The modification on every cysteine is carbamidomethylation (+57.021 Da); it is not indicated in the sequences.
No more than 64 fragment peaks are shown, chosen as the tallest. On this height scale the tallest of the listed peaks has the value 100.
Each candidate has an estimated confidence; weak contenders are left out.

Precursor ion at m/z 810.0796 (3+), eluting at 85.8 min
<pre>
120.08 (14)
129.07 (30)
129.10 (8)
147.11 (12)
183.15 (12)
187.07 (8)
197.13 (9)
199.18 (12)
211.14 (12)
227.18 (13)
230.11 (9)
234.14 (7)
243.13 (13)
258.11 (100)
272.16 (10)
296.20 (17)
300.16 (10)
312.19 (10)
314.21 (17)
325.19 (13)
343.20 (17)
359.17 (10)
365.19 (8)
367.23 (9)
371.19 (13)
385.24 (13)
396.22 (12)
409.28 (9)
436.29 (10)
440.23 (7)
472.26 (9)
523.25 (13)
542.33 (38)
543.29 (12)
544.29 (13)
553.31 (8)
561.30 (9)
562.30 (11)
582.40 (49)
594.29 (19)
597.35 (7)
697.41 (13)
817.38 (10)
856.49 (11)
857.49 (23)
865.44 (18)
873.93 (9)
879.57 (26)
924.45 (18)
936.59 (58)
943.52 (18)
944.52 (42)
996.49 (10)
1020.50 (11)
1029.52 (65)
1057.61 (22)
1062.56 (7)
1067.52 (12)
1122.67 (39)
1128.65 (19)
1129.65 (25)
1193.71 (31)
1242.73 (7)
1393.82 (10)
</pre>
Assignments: 147.11 -> y1 | 234.14 -> y2 | 365.19 -> y3 | 523.25 -> y5 | 594.29 -> y6 | 865.44 -> y9 | 996.49 -> y10 | 1067.52 -> y11 | 817.38 -> y17(2+) | 873.93 -> y18(2+) | 924.45 -> y19(2+) | 1029.52 -> y21(2+) | 129.07 -> b2 | 258.11 -> b3 | 371.19 -> b4 | 129.10 -> y1-H2O | 230.11 -> a3 | 343.20 -> a4 | 272.16 -> int TLG | 300.16 -> int GEL | 312.19 -> int PLT | 385.24 -> int LTLG
Putative peptide: AGELPLTLGGDHSLAMGTIAGTMSK
Confidence: very strong, 99%
Chemical formula: C103H174N28O35S2 | Monoisotopic mass: 2427.2138 Da | Mass error: +1.3 ppm | Backbone bonds with an ion: 14 of 24 | Species: Phaffia rhodozyma | Precursor neutral mass: 2427.217 Da | Residues whose order the peaks leave open: A1-G2, P5-L6, G9-L14, G17-I19, G21-T22
Apparently also in the isolation window: GAFTLAISGGSLPANLK (2+, m/z 808.96): 542.33 -> y5 | 561.30 -> b6 | 856.49 -> y9 | 943.52 -> y10

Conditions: In terms of species, the sample is from Phaffia rhodozyma. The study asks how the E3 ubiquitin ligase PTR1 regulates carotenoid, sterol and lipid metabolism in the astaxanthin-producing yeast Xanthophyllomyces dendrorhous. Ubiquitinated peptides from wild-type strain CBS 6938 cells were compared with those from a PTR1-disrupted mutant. Sample details: strain: CBS 6938; genotype: wild type; material: cells; time: 12 h culture; extract: K-ε-GG ubiquitin remnant peptide enrichment. Digestion of the proteins employed trypsin. For these measurements the instrument was Q Exactive HF-X and fragmentation was done by HCD.